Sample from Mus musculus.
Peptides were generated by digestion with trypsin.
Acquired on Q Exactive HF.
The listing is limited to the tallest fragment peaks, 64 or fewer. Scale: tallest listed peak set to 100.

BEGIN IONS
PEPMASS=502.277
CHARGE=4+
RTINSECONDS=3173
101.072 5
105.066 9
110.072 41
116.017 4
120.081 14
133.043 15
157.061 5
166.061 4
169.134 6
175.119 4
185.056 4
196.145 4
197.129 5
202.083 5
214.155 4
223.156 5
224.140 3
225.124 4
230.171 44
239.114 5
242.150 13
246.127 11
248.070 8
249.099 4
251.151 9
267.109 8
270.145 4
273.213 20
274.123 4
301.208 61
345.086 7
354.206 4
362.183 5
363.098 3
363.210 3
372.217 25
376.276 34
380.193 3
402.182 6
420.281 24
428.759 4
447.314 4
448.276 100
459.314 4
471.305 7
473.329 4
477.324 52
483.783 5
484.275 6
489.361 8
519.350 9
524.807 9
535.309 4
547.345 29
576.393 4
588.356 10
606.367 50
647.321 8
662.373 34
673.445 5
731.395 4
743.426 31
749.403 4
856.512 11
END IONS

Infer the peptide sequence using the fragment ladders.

The precursor at m/z 502.277 with charge 4+ has a neutral mass of 2005.079 Da.

Take water plus a proton (19.018) as the start and read the y series from the C-terminus:
y1 376.276: +357.258 = K(+229.16)
y2 477.324: +101.048 = T
y3 606.367: +129.043 = E
y4 743.426: +137.059 = H
y5 856.512: +113.086 = L/I
Spacing between the final y ion and MH+: 1149.57 = a stretch of undetermined residues

Beginning at a proton (1.007), read the b ions from the N-terminus:
b1 301.208: +300.201 = A with the terminal +229.16
b2 448.276: +147.068 = F
b3 547.345: +99.069 = V
b4 662.373: +115.028 = D
b5 749.403: +87.030 = S

Across the two ladders, b 749.403 to the complement of y 856.512: 401.18 = a stretch of undetermined residues

Reading, N- to C-terminus: (+229.16)-AFVDS{401.18}LHETK(+229.16) (unresolved stretches are given as masses). Read L as L or I.

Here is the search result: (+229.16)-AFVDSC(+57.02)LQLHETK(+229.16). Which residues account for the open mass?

Gap 401.18 -> C(+57.02)LQ (401.173)
Total: 2005.071 Da calculated, 2005.079 Da from the precursor.

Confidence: high
Peak identities: 376.28 y1 | 477.32 y2 | 606.37 y3 | 743.43 y4 | 372.22 y4++ | 856.51 y5 | 428.76 y5++ | 301.21 b1 | 448.28 b2 | 547.35 b3 | 662.37 b4 | 749.40 b5 | 459.31 y2-H2O | 588.36 y3-H2O | 363.21 y4-H2O++ | 483.78 y6-H2O++ | 484.28 y6-NH3++ | 731.40 b5-H2O | 273.21 a1 | 420.28 a2 | 519.35 a3 | 214.16 LQ-CO internal | 223.16 LH-CO internal | 239.11 HE-CO internal | 242.15 LQ internal | 246.13 C(+57.02)L-CO internal | 248.07 SC(+57.02) internal | 249.10 HE-H2O internal | 251.15 LH internal | 267.11 HE internal | 274.12 C(+57.02)L internal | 345.09 DSC(+57.02)-H2O internal | 362.18 LHE-H2O internal | 363.10 DSC(+57.02) internal | 380.19 LHE internal | 402.18 C(+57.02)LQ internal | 101.07 Imm-Q | 110.07 Imm-H | 120.08 Imm-F | 133.04 Imm-C(cam) | 230.17 intact tag